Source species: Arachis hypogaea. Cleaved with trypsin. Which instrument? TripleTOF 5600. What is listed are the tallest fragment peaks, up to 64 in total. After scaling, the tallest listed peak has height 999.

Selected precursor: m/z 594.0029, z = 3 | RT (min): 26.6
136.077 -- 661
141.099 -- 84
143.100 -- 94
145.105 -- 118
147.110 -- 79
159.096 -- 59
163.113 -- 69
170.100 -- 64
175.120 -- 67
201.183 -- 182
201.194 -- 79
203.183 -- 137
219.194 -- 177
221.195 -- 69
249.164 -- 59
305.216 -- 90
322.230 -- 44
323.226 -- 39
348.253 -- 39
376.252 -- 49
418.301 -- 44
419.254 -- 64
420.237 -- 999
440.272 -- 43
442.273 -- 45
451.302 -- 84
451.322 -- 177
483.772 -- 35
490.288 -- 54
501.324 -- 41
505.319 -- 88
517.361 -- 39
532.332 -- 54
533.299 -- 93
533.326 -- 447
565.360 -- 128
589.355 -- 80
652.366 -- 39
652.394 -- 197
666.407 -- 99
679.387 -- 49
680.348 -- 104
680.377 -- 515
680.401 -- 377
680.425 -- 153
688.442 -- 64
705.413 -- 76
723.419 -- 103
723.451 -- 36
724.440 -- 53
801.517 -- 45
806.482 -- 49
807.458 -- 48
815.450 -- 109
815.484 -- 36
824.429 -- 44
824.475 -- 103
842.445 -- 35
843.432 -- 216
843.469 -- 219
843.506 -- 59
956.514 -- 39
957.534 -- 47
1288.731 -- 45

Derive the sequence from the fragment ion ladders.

Precursor record: m/z 594.0029 | charge 3+ | neutral mass 1778.987 Da.

Starting from water plus a proton (19.018), the y series reads from the C-terminus:
y1 451.322: +432.304 = K(+304.21)
y2 565.360: +114.038 = N
y3 666.407: +101.047 = T
y4 723.419: +57.012 = G
y5 824.475: +101.056 = T
Subtracting the last y ion from MH+: 955.52 = residues left unassigned

Series: b; read from: N-terminus; start: a proton (1.007):
b1 420.237: +419.230 = D with the terminal +304.21
b2 533.326: +113.089 = L/I
b3 680.401: +147.075 = F
b4 843.469: +163.068 = Y

Joining the ladders at b 843.469 and y 824.475: 113.06 = L/I

Peptide matched to the spectrum: [+304.2054]-DIFYITGTNK[+304.2054], computed mass 1779.003 Da. Note that the steps do not separate L from I.

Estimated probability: 0.99
Assigned peaks: 136.08 = Y immonium, 420.24 = b1+, 451.32 = y1+, 505.32 = a2+, 533.33 = b2+, 565.36 = y2+, 652.39 = a3+, 666.41 = y3+, 680.40 = b3+, 705.41 = y4-H2O+, 723.42 = y4+, 806.48 = y5-H2O+, 807.46 = y5-NH3+, 824.48 = y5+, 843.47 = b4+